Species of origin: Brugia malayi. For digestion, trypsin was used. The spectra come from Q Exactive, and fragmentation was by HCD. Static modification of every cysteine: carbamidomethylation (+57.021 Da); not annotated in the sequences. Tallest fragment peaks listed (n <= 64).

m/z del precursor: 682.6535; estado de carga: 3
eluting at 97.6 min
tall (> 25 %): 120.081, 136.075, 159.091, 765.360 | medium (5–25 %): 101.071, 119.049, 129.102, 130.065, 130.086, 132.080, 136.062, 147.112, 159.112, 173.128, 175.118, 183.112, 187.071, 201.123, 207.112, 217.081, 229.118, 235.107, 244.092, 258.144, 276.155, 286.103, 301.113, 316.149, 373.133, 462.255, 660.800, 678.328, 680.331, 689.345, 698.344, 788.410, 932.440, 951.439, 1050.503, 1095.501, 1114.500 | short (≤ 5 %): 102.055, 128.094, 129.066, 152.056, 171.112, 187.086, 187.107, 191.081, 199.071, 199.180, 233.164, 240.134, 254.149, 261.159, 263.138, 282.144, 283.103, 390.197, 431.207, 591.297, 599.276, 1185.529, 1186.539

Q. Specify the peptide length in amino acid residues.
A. Residues: 18.

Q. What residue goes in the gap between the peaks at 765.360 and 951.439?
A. gap=186.079; residue=tryptophan (W); residue mass=186.079

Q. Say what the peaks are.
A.
147.112 y1 +K
276.155 y2 +E
462.255 y4 +SV
591.297 y5 +E
678.328 y6 +S
765.360 y7 +S
951.439 y8 +W
1114.500 y9 +Y
1185.529 y10 +A
599.276 b6
698.344 b7 +V
932.440 b9 +YA
1095.501 b10 +Y
129.102 y1-H2O
130.086 y1-NH3
258.144 y2-H2O
282.144 b3-NH3
680.331 b7-H2O
101.071 a1
159.112 internal-SV-CO
171.112 internal-GI
187.071 internal-GE
187.107 internal-SV
199.071 internal-SE-H2O
201.123 internal-VE-CO
207.112 internal-YA-CO
217.081 internal-SE
229.118 internal-VE
235.107 internal-YA
244.092 internal-EN
263.138 internal-VY
283.103 internal-GEN-H2O
301.113 internal-GEN
316.149 internal-ESV
102.055 E immonium
136.075 Y immonium
159.091 W immonium
1186.539 y10 isotope

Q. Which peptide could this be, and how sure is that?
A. QGIGENVYAYWSSESVEK - very high, 99%